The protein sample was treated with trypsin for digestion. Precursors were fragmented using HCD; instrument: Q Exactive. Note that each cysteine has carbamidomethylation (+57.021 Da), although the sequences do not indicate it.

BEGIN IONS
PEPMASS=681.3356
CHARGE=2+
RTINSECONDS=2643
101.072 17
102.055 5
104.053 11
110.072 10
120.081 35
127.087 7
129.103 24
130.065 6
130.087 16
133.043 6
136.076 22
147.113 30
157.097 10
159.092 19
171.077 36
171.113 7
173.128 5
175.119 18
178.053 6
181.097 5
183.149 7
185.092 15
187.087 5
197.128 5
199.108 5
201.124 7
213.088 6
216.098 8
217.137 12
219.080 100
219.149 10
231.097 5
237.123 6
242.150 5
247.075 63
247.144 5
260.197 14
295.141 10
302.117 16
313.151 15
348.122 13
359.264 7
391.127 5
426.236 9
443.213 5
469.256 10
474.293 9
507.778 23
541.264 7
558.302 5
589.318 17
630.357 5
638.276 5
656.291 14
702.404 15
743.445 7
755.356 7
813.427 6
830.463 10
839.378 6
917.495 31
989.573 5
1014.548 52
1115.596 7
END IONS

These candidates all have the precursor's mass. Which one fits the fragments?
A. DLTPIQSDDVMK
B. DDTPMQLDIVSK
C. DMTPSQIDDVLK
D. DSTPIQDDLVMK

DMTPSQIDDVLK, candidate C.

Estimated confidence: firm, 99%
Explained peaks:
101.072: immonium Q
104.053: immonium M
129.103: y1-H2O
130.087: y1-NH3
147.113: y1
157.097: internal PS-CO
171.113: internal TP-CO
181.097: internal TP-H2O
185.092: internal PS
199.108: internal TP
216.098: internal SQ
219.080: a2
242.150: internal QI
247.075: b2
260.197: y2
295.141: internal PSQ-H2O
313.151: internal PSQ
348.122: b3
359.264: y3
426.236: internal PSQI
443.213: internal IDDV
474.293: y4
507.778: y9 2+
541.264: internal PSQID
558.302: y10 2+
589.318: y5
656.291: internal PSQIDD
702.404: y6
830.463: y7
917.495: y8
1014.548: y9
1115.596: y10